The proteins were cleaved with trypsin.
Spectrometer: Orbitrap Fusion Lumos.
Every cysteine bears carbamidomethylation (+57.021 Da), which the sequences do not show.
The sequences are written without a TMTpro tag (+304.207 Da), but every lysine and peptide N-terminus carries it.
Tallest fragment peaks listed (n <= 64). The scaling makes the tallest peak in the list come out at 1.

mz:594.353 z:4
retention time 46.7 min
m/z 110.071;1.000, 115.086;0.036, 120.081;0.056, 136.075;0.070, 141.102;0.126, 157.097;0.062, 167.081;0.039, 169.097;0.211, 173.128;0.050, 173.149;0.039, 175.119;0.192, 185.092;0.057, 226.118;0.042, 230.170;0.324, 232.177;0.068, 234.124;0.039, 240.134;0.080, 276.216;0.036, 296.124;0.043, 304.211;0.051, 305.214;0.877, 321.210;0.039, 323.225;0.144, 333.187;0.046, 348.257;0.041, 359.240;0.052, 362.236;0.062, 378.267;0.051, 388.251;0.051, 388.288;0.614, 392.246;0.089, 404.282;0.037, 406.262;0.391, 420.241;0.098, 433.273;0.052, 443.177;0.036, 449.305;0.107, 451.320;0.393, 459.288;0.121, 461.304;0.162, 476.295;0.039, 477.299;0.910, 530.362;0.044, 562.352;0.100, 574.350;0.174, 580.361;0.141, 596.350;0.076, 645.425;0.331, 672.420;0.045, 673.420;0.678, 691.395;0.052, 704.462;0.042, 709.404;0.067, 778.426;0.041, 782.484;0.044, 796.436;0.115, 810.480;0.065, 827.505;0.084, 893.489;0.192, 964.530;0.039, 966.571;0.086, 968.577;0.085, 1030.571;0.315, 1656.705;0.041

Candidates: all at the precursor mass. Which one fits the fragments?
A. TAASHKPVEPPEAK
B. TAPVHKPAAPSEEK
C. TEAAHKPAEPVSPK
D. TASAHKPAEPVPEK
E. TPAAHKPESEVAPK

Candidate B, TAPVHKPAAPSEEK. Match counts for b and y ions: 3 for A, 11 for B, 2 for C, 4 for D and 3 for E.

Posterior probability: 0.99
Assigned peaks:
| m/z | ion |
|---|---|
| 110.071 | Imm-H |
| 141.102 | internal AP-CO |
| 157.097 | internal PS-CO |
| 167.081 | internal PS-H2O |
| 169.097 | internal AP |
| 185.092 | internal PS |
| 240.134 | internal PAA |
| 305.214 | cleaved tag |
| 378.267 | a1 |
| 406.262 | b1 |
| 443.177 | internal PSEE |
| 449.305 | a2 |
| 451.320 | y1 |
| 459.288 | b2-H2O |
| 477.299 | b2 |
| 530.362 | internal KP |
| 562.352 | y2-H2O |
| 574.350 | b3 |
| 580.361 | y2 |
| 645.425 | a4 |
| 673.420 | b4 |
| 691.395 | y3-H2O |
| 709.404 | y3 |
| 778.426 | y4-H2O |
| 782.484 | a5 |
| 796.436 | y4 |
| 810.480 | b5 |
| 893.489 | y5 |
| 964.530 | y6 |